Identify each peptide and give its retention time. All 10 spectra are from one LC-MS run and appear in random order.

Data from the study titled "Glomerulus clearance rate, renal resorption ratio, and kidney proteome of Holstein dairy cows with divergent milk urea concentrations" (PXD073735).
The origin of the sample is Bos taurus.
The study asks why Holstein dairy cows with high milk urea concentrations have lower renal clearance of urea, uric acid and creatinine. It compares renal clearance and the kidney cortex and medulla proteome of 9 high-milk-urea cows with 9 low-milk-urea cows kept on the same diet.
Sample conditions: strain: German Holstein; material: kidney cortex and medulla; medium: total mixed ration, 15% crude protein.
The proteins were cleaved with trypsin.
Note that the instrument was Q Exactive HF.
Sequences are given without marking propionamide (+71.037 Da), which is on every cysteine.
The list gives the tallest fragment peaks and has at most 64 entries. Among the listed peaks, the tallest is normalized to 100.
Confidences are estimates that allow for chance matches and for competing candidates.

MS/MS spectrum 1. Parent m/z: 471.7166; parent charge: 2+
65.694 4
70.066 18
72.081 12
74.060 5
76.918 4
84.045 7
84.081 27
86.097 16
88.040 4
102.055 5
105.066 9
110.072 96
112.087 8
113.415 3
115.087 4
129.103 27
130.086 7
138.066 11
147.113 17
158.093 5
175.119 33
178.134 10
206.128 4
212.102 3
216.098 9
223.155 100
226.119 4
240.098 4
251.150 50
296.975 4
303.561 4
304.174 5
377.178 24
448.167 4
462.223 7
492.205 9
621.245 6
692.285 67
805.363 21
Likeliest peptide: HIAEDSDR [confident]
Fragment ions:
84.045  E-H2O immonium
86.097  L/I immonium
88.040  D immonium
102.055  E immonium
110.072  H immonium
112.087  R-NH3 immonium
158.093  y1-NH3
175.119  y1
223.155  a2
226.119  b4++
251.150  b2
304.174  b3-H2O
377.178  y3
492.205  y4
621.245  y5
692.285  y6
805.363  y7
RT (min): 8.2

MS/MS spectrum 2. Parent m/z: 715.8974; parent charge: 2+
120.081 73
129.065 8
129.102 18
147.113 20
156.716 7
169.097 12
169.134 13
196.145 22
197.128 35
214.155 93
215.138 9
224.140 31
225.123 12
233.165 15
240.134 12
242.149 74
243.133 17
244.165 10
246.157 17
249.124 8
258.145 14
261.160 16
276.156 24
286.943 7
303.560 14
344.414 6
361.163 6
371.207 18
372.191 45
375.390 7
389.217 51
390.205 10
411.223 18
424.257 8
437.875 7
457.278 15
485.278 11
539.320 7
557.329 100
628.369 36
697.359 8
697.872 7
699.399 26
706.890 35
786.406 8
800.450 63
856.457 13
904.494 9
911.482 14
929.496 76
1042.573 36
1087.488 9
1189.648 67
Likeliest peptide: QLFLETAAPAIEK [confident]
Fragment ions:
120.081  F immonium
129.102  y1-H2O
147.113  y1
169.097  int(AP)
214.155  a2
215.138  int(LE-CO)
224.140  b2-H2O
225.123  b2-NH3
233.165  int(LF-CO)
240.134  int(AAP)
242.149  b2
243.133  int(LE)
258.145  y2-H2O
261.160  int(LF)
276.156  y2
371.207  b3-H2O
372.191  b3-NH3
389.217  b3
390.205  int(FLE)
411.223  int(PAIE)
485.278  b4-NH3
539.320  y5-H2O
557.329  y5
628.369  y6
699.399  y7
706.890  p-H2O++
786.406  b7-NH3
800.450  y8
856.457  b8-H2O
911.482  y9-H2O
929.496  y9
1189.648  y11
RT (min): 61.1

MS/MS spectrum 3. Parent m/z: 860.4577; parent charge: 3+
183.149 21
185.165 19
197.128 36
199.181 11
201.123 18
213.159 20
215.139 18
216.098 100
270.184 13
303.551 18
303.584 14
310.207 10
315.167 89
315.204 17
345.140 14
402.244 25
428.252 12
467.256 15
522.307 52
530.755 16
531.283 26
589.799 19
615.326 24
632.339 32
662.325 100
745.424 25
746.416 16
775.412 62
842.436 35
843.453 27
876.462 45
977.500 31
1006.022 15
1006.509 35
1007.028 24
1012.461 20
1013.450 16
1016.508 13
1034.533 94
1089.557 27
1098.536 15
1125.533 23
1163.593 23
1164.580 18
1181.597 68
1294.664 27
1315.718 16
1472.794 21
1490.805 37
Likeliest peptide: SQVIGFISQEPVLFGTTIMENIR [confident]
Fragment ions:
185.165  int(VI-CO)
197.128  int(PV)
201.123  int(IS)
213.159  int(VI)
215.139  int(TI)
216.098  b2
315.167  b3
345.140  int(SQE)
402.244  y3
428.252  b4
467.256  b5-H2O
531.283  y4
632.339  b6
662.325  y5
745.424  b7
775.412  y6
876.462  y7
977.500  y8
1016.508  y9-H2O
1034.533  y9
1089.557  b10
1163.593  y10-H2O
1164.580  y10-NH3
1181.597  y10
1294.664  y11
1472.794  y13-H2O
1490.805  y13
RT (min): 83.4

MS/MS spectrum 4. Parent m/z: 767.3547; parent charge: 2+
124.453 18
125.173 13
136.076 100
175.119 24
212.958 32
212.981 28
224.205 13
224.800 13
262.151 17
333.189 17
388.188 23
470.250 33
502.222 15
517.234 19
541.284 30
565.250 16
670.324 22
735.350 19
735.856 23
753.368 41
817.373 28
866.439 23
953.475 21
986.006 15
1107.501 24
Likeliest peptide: [Gln->pyro-Glu]-QLYESLM[Oxidation]EAHASR [confident]
Fragment ions:
136.076  Y immonium
175.119  y1
262.151  y2
333.189  y3
388.188  b3
470.250  y4
517.234  b4
541.284  y5
565.250  y10-NH3++
670.324  y6
753.368  y7-CH4SO
817.373  y7
RT (min): 51.5

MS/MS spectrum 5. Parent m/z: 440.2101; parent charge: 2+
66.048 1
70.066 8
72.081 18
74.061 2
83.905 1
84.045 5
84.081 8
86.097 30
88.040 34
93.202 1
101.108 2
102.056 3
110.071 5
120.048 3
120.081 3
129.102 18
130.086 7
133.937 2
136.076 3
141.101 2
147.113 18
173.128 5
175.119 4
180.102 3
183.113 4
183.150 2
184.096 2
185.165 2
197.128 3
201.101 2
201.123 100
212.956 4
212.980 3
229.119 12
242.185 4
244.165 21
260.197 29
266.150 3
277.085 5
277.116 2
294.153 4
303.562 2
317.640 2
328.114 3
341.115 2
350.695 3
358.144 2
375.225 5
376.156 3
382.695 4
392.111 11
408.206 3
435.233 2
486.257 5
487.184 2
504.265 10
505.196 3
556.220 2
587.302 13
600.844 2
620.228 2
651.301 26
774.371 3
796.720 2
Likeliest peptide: DLM[Oxidation]EDLK [confident]
Fragment ions:
84.045  E-H2O immonium
84.081  K-NH3 immonium
86.097  L/I immonium
88.040  a1
101.108  K immonium
102.056  E immonium
129.102  y1-H2O
130.086  y1-NH3
147.113  y1
201.123  a2
229.119  b2
242.185  y2-H2O
260.197  y2
277.085  int(M[Oxidation]E)
317.640  y5-NH3++
350.695  y6-CH4SO++
358.144  b3-H2O
375.225  y3
376.156  b3
382.695  y6++
392.111  int(M[Oxidation]ED)
486.257  y4-H2O
487.184  b4-H2O
504.265  y4
505.196  b4
587.302  y5-CH4SO
620.228  b5
651.301  y5
RT (min): 33.4

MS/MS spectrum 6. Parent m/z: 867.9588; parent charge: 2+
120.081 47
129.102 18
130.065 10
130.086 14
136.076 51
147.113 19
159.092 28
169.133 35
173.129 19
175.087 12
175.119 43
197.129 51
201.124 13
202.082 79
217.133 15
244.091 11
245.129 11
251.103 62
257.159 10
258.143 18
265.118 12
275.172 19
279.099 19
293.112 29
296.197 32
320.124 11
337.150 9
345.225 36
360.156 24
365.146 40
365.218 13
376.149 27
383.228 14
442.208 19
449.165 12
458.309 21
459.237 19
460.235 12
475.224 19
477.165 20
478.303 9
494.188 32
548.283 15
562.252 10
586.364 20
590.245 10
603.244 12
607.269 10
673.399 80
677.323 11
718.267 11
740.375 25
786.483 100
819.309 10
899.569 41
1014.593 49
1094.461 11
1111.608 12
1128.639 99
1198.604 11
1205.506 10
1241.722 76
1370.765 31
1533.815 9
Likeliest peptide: SNYELNDILSQLGIR [confident]
Fragment ions:
136.076  Y immonium
173.129  int(LS-CO)
175.119  y1
201.124  int(LS)
202.082  b2
265.118  int(YE-CO)
293.112  int(YE)
337.150  a3
345.225  y3
365.146  b3
458.309  y4
477.165  b4-NH3
494.188  b4
586.364  y5
590.245  b5-NH3
607.269  b5
673.399  y6
786.483  y7
819.309  b7-NH3
899.569  y8
1014.593  y9
1111.608  y10-NH3
1128.639  y10
1241.722  y11
1370.765  y12
1533.815  y13
RT (min): 82.7

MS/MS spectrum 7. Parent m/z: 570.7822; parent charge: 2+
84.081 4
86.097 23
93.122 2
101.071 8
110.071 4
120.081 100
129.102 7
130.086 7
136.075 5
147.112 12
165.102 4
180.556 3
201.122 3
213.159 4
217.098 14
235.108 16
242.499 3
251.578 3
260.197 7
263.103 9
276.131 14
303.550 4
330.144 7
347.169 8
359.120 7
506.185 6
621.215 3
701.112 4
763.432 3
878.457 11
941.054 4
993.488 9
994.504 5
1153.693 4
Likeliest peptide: FDDENFILK [confident]
Fragment ions:
84.081  K-NH3 immonium
86.097  L/I immonium
120.081  F immonium
129.102  y1-H2O
130.086  y1-NH3
147.112  y1
235.108  a2
260.197  y2
263.103  b2
359.120  int(DEN)
506.185  int(DENF)
621.215  b5
763.432  y6
878.457  y7
993.488  y8
RT (min): 60.2

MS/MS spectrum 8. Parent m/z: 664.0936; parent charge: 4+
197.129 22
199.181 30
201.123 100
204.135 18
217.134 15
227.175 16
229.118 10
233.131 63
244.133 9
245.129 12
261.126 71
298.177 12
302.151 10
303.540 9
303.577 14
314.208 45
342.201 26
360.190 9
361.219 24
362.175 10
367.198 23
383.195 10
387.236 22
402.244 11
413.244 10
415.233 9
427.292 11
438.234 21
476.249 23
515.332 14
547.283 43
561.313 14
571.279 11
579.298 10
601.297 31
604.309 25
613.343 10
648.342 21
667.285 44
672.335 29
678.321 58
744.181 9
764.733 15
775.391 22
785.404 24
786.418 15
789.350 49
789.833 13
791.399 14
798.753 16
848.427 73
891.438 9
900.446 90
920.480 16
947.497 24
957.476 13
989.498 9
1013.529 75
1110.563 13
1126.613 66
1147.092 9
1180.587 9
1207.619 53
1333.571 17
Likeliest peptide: M[Oxidation]LTPAFHYDILKPYVGIMADSVR [confident]
Fragment ions:
197.129  b2-CH4SO
233.131  a2
261.126  b2
298.177  b3-CH4SO
302.151  int(GIM)
342.201  int(DIL)
360.190  int(PYV)
361.219  y3
362.175  b3
476.249  y4
547.283  y5
604.309  y11++
678.321  y6
764.733  y20+++
791.399  y7
848.427  y8
920.480  y16++
947.497  y9
1110.563  y10
1147.092  b20++
1207.619  y11
RT (min): 78.6

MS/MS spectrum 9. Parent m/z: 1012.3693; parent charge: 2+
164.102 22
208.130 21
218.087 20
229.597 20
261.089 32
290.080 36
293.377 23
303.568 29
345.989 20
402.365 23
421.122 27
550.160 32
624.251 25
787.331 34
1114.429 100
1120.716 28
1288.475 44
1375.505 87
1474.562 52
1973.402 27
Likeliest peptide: CDMEVSCPDDYTCCR [confident]
Fragment ions:
261.089  int(ME)
290.080  b2
421.122  b3
550.160  b4
624.251  y4
787.331  y5
1114.429  y8
1288.475  y9
1375.505  y10
1474.562  y11
RT (min): 43.6

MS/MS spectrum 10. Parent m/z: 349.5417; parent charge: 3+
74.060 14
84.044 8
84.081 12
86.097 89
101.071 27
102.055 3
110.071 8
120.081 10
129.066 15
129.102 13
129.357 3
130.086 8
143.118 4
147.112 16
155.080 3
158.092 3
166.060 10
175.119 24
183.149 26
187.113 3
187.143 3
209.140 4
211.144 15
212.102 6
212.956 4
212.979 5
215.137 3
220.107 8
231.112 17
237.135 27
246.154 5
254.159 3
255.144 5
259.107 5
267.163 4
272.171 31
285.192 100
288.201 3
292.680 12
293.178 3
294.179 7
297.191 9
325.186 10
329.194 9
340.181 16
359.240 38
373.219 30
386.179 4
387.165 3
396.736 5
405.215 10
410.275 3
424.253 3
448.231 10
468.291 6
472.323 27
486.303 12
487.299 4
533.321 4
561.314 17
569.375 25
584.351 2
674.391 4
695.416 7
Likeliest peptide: VHPGGLLTPR [confident]
Fragment ions:
74.060  T immonium
86.097  L/I immonium
110.071  H immonium
158.092  y1-NH3
175.119  y1
187.113  y3++
209.140  a2
212.102  int(PGG)
237.135  b2
254.159  y2-H2O
255.144  y2-NH3
272.171  y2
325.186  int(PGGL)
373.219  y3
396.736  y8-H2O++
448.231  b5
468.291  y4-H2O
486.303  y4
533.321  a6
561.314  b6
674.391  b7
695.416  y7-H2O
RT (min): 27.0